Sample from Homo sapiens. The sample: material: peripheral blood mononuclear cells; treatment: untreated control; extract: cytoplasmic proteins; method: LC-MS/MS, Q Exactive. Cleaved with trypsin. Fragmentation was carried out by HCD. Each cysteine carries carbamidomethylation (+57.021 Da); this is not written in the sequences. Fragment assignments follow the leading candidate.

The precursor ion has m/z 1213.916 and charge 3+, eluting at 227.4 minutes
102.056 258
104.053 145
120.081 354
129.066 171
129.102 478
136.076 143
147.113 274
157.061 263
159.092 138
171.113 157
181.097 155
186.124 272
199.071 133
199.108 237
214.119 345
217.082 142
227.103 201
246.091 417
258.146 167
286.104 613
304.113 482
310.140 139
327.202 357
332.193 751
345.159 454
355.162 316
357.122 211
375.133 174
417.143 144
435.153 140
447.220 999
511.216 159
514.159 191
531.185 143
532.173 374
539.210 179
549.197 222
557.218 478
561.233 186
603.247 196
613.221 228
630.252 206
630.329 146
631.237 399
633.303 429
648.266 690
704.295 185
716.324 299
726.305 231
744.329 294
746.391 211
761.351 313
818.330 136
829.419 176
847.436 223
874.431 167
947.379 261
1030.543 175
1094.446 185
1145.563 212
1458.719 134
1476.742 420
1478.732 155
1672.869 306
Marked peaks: immonium E at 102.06, immonium M at 104.05, immonium F at 120.08, y1-H2O at 129.10, y1 at 147.11, b2-H2O at 157.06, immonium W at 159.09, int PT-CO at 171.11, int PT-H2O at 181.10, int NV-CO at 186.12, int SE-H2O at 199.07, int PT at 199.11, int NV at 214.12, int SE at 217.08, int PE at 227.10, int MN at 246.09, y2-NH3 at 258.15, b3-H2O at 286.10, b3 at 304.11, int NVL at 327.20, y3 at 332.19, int MNV at 345.16, int PEQ at 355.16, int EMN-H2O at 357.12, int EMN at 375.13, b4-H2O at 417.14, b4 at 435.15, y4 at 447.22, b5-H2O at 531.19, b5-NH3 at 532.17, b5 at 549.20, int PTEGGD at 557.22, b6-H2O at 630.25, int PEQFK at 630.33, b6-NH3 at 631.24, y5 at 633.30, b6 at 648.27, b7-NH3 at 744.33, y6 at 746.39, b7 at 761.35, y7-H2O at 829.42, y7 at 847.44, b8 at 874.43, y12 at 1476.74, y14 at 1672.87
Candidate: SSEMNVLIPTEGGDFNEFPVPEQFKTLWN(deam)GQK
Reliability: 0.90
Mods: deamidation on N29
Species: Homo sapiens
Order not shown by the fragments: S1-E3, P9-F18, P19-V20, P21-K25, G30-Q31